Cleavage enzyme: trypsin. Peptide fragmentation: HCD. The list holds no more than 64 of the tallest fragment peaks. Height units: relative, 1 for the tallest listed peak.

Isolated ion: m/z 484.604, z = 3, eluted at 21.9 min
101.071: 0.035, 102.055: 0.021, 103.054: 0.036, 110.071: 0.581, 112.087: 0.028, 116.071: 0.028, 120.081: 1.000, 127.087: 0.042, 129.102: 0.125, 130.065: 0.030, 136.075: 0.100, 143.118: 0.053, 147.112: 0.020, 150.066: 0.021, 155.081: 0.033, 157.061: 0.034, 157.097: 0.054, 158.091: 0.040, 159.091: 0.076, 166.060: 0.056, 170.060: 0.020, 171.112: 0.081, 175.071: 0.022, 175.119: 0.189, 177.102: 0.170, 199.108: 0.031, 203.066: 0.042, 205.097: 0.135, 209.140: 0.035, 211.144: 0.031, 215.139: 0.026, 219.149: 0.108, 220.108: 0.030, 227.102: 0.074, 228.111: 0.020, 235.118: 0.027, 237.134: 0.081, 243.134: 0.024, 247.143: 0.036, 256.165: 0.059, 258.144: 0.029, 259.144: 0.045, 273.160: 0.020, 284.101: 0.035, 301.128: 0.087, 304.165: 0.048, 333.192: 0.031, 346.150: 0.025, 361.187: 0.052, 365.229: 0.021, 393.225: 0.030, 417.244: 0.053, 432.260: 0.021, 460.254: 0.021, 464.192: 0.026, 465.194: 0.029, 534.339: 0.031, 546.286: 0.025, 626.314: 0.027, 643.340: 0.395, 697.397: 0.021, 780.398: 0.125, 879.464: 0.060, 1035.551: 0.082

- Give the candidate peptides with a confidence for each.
  * IGFVGVVHPELER (prob. 99%)

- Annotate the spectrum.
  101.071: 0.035 unassigned, 102.055: 0.021 Imm-E, 103.054: 0.036 unassigned, 110.071: 0.581 Imm-H, 112.087: 0.028 Imm-R-NH3, 116.071: 0.028 unassigned, 120.081: 1.000 Imm-F, 127.087: 0.042 unassigned, 129.102: 0.125 int(VG-CO), 130.065: 0.030 unassigned, 136.075: 0.100 unassigned, 143.118: 0.053 a2, 147.112: 0.020 unassigned, 150.066: 0.021 unassigned, 155.081: 0.033 unassigned, 157.061: 0.034 unassigned, 157.097: 0.054 int(VG), 158.091: 0.040 y1-NH3, 159.091: 0.076 unassigned, 166.060: 0.056 unassigned, 170.060: 0.020 unassigned, 171.112: 0.081 b2, 175.071: 0.022 unassigned, 175.119: 0.189 y1, 177.102: 0.170 int(GF-CO), 199.108: 0.031 int(PE-CO), 203.066: 0.042 unassigned, 205.097: 0.135 int(GF), 209.140: 0.035 int(VH-CO), 211.144: 0.031 unassigned, 215.139: 0.026 int(EL-CO), 219.149: 0.108 int(FV-CO), 220.108: 0.030 unassigned, 227.102: 0.074 int(PE), 228.111: 0.020 unassigned, 235.118: 0.027 int(HP), 237.134: 0.081 int(VH), 243.134: 0.024 int(EL), 247.143: 0.036 int(FV), 256.165: 0.059 int(VGV), 258.144: 0.029 unassigned, 259.144: 0.045 unassigned, 273.160: 0.020 unassigned, 284.101: 0.035 unassigned, 301.128: 0.087 unassigned, 304.165: 0.048 int(GFV), 333.192: 0.031 unassigned, 346.150: 0.025 unassigned, 361.187: 0.052 int(GFVG), 365.229: 0.021 unassigned, 393.225: 0.030 int(GVVH), 417.244: 0.053 b4, 432.260: 0.021 unassigned, 460.254: 0.021 unassigned, 464.192: 0.026 unassigned, 465.194: 0.029 unassigned, 534.339: 0.031 unassigned, 546.286: 0.025 y4, 626.314: 0.027 y5-NH3, 643.340: 0.395 y5, 697.397: 0.021 unassigned, 780.398: 0.125 y6, 879.464: 0.060 y7, 1035.551: 0.082 b10

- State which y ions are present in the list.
  y1, y4, y5, y6 and y7.

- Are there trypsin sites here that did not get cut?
  No.

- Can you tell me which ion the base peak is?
  m/z 120.081 is identified as Imm-F, representing the immonium ion of phenylalanine.